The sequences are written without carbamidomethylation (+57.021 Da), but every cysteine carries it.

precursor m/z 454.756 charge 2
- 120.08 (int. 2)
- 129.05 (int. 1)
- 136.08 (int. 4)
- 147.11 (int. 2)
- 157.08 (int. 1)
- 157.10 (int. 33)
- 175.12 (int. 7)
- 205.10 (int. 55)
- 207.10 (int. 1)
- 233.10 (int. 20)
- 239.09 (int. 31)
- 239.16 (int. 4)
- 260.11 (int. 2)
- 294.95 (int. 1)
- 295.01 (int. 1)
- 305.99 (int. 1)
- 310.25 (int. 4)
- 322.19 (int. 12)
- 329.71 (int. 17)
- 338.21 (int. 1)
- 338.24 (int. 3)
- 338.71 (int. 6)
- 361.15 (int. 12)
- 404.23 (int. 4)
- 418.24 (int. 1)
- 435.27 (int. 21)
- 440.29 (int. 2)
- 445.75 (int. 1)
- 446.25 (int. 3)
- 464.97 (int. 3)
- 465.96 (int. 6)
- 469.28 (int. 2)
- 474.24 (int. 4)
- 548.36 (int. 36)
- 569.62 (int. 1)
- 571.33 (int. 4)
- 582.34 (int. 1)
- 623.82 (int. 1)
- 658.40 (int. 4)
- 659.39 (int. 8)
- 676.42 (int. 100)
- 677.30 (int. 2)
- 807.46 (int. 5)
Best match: TMQILFR
P(correct): 99%
PTMs: none; Molecular formula: C41H69N11O10S; Calculated mass: 907.4950 Da; Explained intensity: 69%; Observed mass: 907.497 Da; Order not fixed by the main ion series: none
Explained peaks: y1 175.12, y2 322.19, y3 435.27, y4 548.36, y5 676.42, y5²⁺ 338.71, y6 807.46, y6²⁺ 404.23, b2 233.10, b3 361.15, b4 474.24, y3-NH3 418.24, y5-NH3 659.39, a2 205.10, p-H2O²⁺ 445.75, internal-MQ 260.11, immonium F 120.08

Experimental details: Sampled organism(s): Homo sapiens. The peptide ions were fragmented by HCD.